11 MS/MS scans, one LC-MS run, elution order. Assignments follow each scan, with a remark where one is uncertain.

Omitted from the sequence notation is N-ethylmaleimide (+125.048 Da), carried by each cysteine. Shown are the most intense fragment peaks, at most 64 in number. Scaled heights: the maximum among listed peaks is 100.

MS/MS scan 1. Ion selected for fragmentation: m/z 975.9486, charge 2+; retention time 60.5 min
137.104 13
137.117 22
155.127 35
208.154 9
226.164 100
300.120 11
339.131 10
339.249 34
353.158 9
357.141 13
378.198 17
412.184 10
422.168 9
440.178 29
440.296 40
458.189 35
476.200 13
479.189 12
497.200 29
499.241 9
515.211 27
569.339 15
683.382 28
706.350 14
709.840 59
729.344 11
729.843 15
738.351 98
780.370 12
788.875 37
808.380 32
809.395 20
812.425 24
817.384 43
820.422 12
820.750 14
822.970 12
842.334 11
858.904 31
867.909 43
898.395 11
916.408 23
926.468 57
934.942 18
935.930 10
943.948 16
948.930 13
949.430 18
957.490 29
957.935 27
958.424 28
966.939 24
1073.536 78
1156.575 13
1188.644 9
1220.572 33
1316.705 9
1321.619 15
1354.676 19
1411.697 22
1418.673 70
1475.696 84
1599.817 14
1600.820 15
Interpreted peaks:
y1 +K[Label:13C(6)15N(2)]	155.13
y2 +A	226.16
y3 +I	339.25
y4 +T	440.30
y5 +E	569.34
y6 +N	683.38
y7 +E	812.43
y8 +N	926.47
y9 +F	1073.54
y10 +M[Oxidation]	1220.57
y11 +T	1321.62
y12 +P	1418.67
y12++	709.84
y13 +G	1475.70
y13++	738.35
y14++ +T	788.88
y15++ +G	817.38
y16++ +T	867.91
b5	476.20
y1-H2O	137.12
y2-H2O	208.15
y10-CH4SO	1156.58
y12-CH4SO	1354.68
y13-CH4SO	1411.70
y13-CH4SO++	706.35
y13-H2O++	729.34
y13-NH3++	729.84
y15-H2O++	808.38
y16-H2O++	858.90
b3-H2O	300.12
b4-H2O	357.14
b5-H2O	458.19
b6-H2O	515.21
p-CH4SO++	943.95
p-H2O++	966.94
Match: ESTGTGPTM[Oxidation]FNENETIAK[Label:13C(6)15N(2)], 0.99
Modified residues: oxidation on M9 and a heavy SILAC label on K18
Theoretical neutral mass: 1949.8768 Da
Mass error: +3.0 ppm
Bonds covered: 16 of 17
Taxon: Drosophila melanogaster
Order taken from the database: E1-S2

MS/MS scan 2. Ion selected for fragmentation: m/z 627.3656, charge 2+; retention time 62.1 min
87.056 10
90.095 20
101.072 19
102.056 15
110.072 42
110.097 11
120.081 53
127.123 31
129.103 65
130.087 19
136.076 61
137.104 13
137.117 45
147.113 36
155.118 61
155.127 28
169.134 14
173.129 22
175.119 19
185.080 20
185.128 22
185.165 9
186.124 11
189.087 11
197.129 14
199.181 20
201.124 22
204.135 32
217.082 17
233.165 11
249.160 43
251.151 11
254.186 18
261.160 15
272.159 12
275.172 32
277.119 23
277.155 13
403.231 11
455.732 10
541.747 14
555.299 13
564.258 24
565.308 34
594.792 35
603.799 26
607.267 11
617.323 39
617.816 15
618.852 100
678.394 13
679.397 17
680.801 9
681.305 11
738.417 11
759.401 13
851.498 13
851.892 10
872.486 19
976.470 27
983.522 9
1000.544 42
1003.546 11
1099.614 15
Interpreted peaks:
y1 +K	147.11
y2 +G	204.14
y3 +A	275.17
y4 +Q	403.23
y7 +ENI	759.40
y8 +L	872.49
y9 +Q	1000.54
y10 +V	1099.61
b1 +[Delta:H(2)C(2)]-K	155.12
b2 +V	254.19
b6	738.42
b7 +I	851.50
y1-H2O	129.10
y1-NH3	130.09
y2-H2O	186.12
y9-NH3	983.52
a1	127.12
p-NH3++	618.85
imm. N	87.06
imm. Q	101.07
imm. E	102.06
Match: [Delta:H(2)C(2)]-KVQLENIQAGK, 0.85
Modified residues: an acetaldehyde adduct on the N-terminus
Theoretical neutral mass: 1252.7139 Da
Mass error: +2.2 ppm
Bonds covered: 9 of 10
Taxon: Drosophila melanogaster
Order taken from the database: E5-N6

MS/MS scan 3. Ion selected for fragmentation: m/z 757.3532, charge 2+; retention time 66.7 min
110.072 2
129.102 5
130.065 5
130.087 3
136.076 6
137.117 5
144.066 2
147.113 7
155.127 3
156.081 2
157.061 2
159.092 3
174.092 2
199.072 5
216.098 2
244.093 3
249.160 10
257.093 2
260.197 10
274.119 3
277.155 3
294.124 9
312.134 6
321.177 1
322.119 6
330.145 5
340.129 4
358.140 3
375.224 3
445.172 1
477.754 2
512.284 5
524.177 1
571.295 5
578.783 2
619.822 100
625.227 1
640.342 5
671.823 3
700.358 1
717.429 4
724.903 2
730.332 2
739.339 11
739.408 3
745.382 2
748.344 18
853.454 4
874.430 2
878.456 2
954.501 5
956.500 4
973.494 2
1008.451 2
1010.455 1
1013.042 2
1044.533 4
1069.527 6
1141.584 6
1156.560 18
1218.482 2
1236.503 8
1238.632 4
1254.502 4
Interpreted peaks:
y1 +K	147.11
y2 +I	260.20
y3 +D	375.22
y4 +H	512.28
y5 +Q	640.34
y6 +V	739.41
y7 +N	853.45
y8 +T	954.50
y8++	477.75
y9 +D	1069.53
y10 +S	1156.56
y10++	578.78
y11++ +W	671.82
b2 +[Acetyl]-EW	358.14
b3 +S	445.17
b10	1254.50
y1-H2O	129.10
y1-NH3	130.09
b2-H2O	340.13
b10-H2O	1236.50
a1	144.07
a2	330.15
p-H2O++	748.34
imm. H	110.07
imm. W	159.09
Match: [Acetyl]-EWSDTNVQHDIK, 0.80

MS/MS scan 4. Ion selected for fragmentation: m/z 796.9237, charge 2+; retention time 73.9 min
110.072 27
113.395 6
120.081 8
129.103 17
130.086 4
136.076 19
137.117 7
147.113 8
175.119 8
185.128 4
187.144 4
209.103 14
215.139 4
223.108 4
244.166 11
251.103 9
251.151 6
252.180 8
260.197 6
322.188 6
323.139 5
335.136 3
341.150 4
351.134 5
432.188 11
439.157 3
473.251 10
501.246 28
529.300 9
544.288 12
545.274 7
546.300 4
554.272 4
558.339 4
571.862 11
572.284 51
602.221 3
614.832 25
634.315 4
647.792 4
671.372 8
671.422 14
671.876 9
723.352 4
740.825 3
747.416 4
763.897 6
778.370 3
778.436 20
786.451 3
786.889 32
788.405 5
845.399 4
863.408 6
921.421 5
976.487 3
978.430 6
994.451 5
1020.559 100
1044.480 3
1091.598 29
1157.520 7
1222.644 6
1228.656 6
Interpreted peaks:
y1 +R	175.12
y5	558.34
y6 +L	671.42
y7 +D	786.45
y9 +PH	1020.56
y10 +A	1091.60
y10++	546.30
y11 +H	1228.66
y11++	614.83
y12++ +L	671.37
b2 +SY	251.10
b4 +LH	501.25
b5 +A	572.28
b8 +PHD	921.42
b5-H2O	554.27
a2	223.11
a4	473.25
a5	544.29
int. HA	209.10
int. LH	251.15
int. LHA	322.19
imm. H	110.07
imm. Y	136.08
y12++ M+1	671.88
Match: SYLHAPHDLGVNLR isolated at M+1, 0.99
Modified residues: none
Theoretical neutral mass: 1590.8267 Da
Bonds covered: 8 of 13
Taxon: Drosophila melanogaster
Order taken from the database: S1-Y2, P6-H7, G10-L13

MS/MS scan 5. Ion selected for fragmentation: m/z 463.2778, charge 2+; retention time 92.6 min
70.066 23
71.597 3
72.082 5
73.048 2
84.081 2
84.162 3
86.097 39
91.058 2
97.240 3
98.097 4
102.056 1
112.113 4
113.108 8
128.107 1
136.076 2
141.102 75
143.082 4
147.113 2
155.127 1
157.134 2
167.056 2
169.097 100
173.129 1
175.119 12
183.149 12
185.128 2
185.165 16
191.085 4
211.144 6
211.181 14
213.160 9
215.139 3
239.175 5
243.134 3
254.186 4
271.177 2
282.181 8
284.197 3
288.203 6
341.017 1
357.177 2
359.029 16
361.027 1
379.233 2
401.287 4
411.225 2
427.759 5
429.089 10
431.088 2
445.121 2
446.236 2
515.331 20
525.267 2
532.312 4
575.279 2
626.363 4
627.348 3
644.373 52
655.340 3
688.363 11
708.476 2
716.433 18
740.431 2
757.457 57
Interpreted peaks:
y1 +R	175.12
y2 +L	288.20
y3 +I	401.29
y4 +N	515.33
y5 +E	644.37
y6 +I	757.46
y6++	379.23
b2 +[Delta:H(2)C(2)]-AA	169.10
b3 +I	282.18
b4 +E	411.23
b5 +N	525.27
y2-NH3	271.18
y5-H2O	626.36
y5-NH3	627.35
y6-NH3	740.43
a1	70.07
a2	141.10
a3	254.19
int. AI-CO	157.13
int. AI	185.13
int. IE-CO	215.14
int. IE	243.13
int. IEN	357.18
imm. L/I	86.10
imm. E	102.06
Match: [Delta:H(2)C(2)]-AAIENILR, 0.75

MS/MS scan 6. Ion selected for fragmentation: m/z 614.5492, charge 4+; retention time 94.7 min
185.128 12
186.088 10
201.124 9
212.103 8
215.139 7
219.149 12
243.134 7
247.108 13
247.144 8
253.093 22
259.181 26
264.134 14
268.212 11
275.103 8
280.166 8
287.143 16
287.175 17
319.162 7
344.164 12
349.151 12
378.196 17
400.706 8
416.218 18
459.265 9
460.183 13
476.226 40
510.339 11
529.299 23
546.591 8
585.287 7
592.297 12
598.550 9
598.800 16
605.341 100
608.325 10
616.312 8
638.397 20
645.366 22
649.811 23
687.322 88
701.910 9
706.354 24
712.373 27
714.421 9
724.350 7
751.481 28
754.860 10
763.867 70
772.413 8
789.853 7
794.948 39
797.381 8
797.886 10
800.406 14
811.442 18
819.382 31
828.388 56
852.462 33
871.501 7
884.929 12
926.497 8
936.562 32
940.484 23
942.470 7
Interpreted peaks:
y3 +GDK	319.16
y5 +PL	529.30
y7 +GK	714.42
y10++ +NW[Dioxidation]H	592.30
y11++ +D	649.81
y12++ +L	706.35
y13++ +D	763.87
y14++ +E	828.39
y15++ +I	884.93
b4	476.23
b5++ +P	287.14
b6 +N	687.32
b6++	344.16
b7 +I	800.41
b7++	400.71
y13-H2O++	754.86
y14-H2O++	819.38
a7	772.41
Match: GRDFPNIEDLDNW[Dioxidation]HGKPLGDK, 0.85
Modified residues: dioxidation on W13
Theoretical neutral mass: 2454.1564 Da
Mass error: +4.6 ppm
Bonds covered: 11 of 20
Taxon: Drosophila melanogaster
Order taken from the database: G1-F4, N12-H14, G15-K16, P17-L18, G19-K21

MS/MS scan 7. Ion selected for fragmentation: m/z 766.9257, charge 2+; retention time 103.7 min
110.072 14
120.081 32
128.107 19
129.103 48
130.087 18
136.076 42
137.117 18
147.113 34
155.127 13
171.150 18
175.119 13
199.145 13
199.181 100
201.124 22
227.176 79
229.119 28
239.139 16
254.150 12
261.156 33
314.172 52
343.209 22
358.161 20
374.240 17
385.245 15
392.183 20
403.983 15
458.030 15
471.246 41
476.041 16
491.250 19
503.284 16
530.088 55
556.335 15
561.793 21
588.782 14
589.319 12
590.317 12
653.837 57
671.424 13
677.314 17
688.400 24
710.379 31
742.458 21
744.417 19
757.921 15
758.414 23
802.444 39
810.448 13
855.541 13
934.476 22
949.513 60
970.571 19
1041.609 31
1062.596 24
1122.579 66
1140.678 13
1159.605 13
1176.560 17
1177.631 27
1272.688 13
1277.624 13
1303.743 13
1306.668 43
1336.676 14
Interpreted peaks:
y1 +K	147.11
y2 +N	261.16
y3 +L	374.24
y4 +E	503.28
y6 +GK	688.40
y7 +N	802.44
y8 +F	949.51
y9 +L	1062.60
y10 +D	1177.63
y10++	589.32
y11 +Q[Deamidated]	1306.67
y11++	653.84
y12++ +L	710.38
b2 +LL	227.18
b4 +Q[Deamidated]D	471.25
b10	1159.61
b11 +L	1272.69
y1-H2O	129.10
y1-NH3	130.09
a2	199.18
p-H2O++	757.92
p-NH3++	758.41
int. DL-CO	201.12
int. DL	229.12
int. LQ[Deamidated]D	358.16
imm. F	120.08
Match: LLQ[Deamidated]DLFNGKELNK, 0.90
Modified residues: deamidation on Q3
Theoretical neutral mass: 1531.8246 Da
Mass error: +8.0 ppm
Bonds covered: 11 of 12
Taxon: Drosophila melanogaster
Order taken from the database: G8-K9

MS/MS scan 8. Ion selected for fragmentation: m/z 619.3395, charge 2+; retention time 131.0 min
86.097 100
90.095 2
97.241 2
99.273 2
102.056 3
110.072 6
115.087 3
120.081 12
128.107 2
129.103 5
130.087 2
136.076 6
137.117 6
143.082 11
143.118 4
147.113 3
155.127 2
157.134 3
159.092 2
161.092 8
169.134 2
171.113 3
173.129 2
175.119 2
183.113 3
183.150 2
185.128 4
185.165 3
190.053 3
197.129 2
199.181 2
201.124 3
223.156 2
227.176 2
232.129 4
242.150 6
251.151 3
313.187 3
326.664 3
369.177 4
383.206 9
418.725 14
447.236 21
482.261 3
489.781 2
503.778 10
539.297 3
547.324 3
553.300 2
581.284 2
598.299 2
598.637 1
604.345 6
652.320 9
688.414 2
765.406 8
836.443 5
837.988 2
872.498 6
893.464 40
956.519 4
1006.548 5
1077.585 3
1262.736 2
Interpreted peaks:
y2 +AA	161.09
y3 +A	232.13
b5	581.28
b6 +A	652.32
b6++	326.66
b7 +I	765.41
b7++	383.21
b8 +A	836.44
b8++	418.73
b9 +G	893.46
b9++	447.24
b10 +I	1006.55
b10++	503.78
b11 +A	1077.59
b11++	539.30
y2-H2O	143.08
int. GI-CO	143.12
int. AI-CO	157.13
int. GI	171.11
int. AI	185.13
int. IAG	242.15
int. QAI	313.19
imm. L/I	86.10
imm. H	110.07
imm. F	120.08
Match: [Delta:H(2)C(2)]-HFAAQAIAGIAAA, 0.45

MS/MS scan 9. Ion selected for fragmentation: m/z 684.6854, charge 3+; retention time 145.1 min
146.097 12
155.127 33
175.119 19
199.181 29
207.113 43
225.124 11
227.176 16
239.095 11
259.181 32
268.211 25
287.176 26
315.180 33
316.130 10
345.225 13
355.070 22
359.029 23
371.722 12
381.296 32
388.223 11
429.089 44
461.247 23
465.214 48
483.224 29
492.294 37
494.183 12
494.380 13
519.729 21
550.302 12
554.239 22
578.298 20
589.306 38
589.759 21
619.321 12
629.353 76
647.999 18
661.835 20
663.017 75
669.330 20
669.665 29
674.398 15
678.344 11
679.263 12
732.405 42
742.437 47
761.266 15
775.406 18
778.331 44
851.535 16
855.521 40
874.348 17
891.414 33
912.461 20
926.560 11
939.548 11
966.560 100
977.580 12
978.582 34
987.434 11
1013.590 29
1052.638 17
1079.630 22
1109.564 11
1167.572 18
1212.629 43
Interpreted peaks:
y1 +R	175.12
y3 +VA	345.23
y4 +F	492.29
y5 +H	629.35
y5++	315.18
y6 +L	742.44
y6++	371.72
y7 +L	855.52
y8 +A	926.56
y9 +S	1013.59
b3 +CQH	494.18
b5 +AN	679.26
b6 +V	778.33
b7 +L	891.41
b8++ +M[Oxidation]	519.73
b9-H2O++	554.24
b10-H2O++	589.76
p-CH4SO+++	663.02
p-H2O+++	678.34
Match: CQHANVLM[Oxidation]SALLHFVAR isolated at M+1, 0.99
Modified residues: oxidation on M8
Theoretical neutral mass: 2050.0241 Da
Bonds covered: 12 of 16
Taxon: Drosophila melanogaster
Order taken from the database: C1-H3, A4-N5, V15-A16

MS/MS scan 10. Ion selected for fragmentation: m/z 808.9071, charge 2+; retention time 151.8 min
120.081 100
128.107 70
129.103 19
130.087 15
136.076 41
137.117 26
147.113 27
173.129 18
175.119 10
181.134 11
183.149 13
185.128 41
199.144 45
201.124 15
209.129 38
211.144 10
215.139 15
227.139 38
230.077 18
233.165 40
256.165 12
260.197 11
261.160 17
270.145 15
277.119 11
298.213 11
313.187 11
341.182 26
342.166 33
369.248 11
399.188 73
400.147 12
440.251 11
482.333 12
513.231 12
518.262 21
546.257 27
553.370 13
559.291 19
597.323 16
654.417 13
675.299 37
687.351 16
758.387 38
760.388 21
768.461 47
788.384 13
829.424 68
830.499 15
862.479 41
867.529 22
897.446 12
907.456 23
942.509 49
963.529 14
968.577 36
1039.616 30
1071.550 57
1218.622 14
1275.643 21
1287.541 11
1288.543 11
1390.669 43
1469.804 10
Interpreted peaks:
y1 +K	147.11
y2 +I	260.20
y4 +CA	559.29
y5 +Q	687.35
y6 +A	758.39
y7 +A	829.42
y8 +L	942.51
y9 +E	1071.55
y10 +F	1218.62
y11 +G	1275.64
y12 +D	1390.67
b2 +[Acetyl]-IA	227.14
b3 +D	342.17
b4 +G	399.19
b5 +F	546.26
b6 +E	675.30
b7 +L	788.38
y1-H2O	129.10
y1-NH3	130.09
b2-H2O	209.13
a1	128.11
a2	199.14
a5	518.26
a7	760.39
int. LA	185.13
int. LAA	256.17
int. FE	277.12
imm. F	120.08
Match: [Acetyl]-IADGFELAAQCAIK, 0.80

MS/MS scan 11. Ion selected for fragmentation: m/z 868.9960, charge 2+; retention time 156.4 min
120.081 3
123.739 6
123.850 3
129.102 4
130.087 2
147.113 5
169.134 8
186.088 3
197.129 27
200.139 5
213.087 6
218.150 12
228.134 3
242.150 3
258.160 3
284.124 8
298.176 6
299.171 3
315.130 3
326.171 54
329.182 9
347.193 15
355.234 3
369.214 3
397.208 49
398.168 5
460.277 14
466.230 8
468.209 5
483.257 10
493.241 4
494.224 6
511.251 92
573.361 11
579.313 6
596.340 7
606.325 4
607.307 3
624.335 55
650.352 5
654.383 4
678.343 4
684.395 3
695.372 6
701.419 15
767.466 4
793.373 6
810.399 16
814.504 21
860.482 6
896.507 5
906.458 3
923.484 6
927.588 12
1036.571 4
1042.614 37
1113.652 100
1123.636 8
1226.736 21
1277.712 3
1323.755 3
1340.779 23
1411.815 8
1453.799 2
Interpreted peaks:
y1 +K	147.11
y2 +A	218.15
y3 +E	347.19
y4 +L	460.28
y5 +L	573.36
y6 +Q	701.42
y7 +I	814.50
y8 +I	927.59
y9 +D	1042.61
y10 +A	1113.65
y11 +I	1226.74
y12 +N	1340.78
y13 +A	1411.82
b2 +[Delta:H(2)C(2)]-LG	197.13
b3 +E	326.17
b4 +A	397.21
b5 +N	511.25
b6 +I	624.34
b7 +A	695.37
b8 +D	810.40
b9 +I	923.48
b10 +I	1036.57
b12 +QL	1277.71
y1-H2O	129.10
y1-NH3	130.09
y2-H2O	200.14
y3-H2O	329.18
y6-NH3	684.40
y12-NH3	1323.76
b5-H2O	493.24
b5-NH3	494.22
b6-H2O	606.33
b6-NH3	607.31
b7-NH3	678.34
b8-NH3	793.37
b9-NH3	906.46
a2	169.13
a3	298.18
a4	369.21
a5	483.26
a6	596.34
p-NH3++	860.48
int. AN	186.09
int. NI	228.13
int. IQ	242.15
int. ANI	299.17
int. EAN	315.13
int. IIQ	355.23
Match: [Delta:H(2)C(2)]-LGEANIADIIQLLEAK, 0.70

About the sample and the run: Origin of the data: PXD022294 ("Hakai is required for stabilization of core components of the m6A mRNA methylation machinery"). This one is from Drosophila melanogaster. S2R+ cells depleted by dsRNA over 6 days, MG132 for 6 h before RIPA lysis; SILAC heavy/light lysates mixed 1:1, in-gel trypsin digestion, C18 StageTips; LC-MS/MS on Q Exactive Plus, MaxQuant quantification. The sample: strain: S2R+; material: cells; silac mix: Hakai knockdown (heavy) vs lacZ control knockdown (light), forward. The digestion used trypsin. Instrument: Q Exactive Plus, HCD.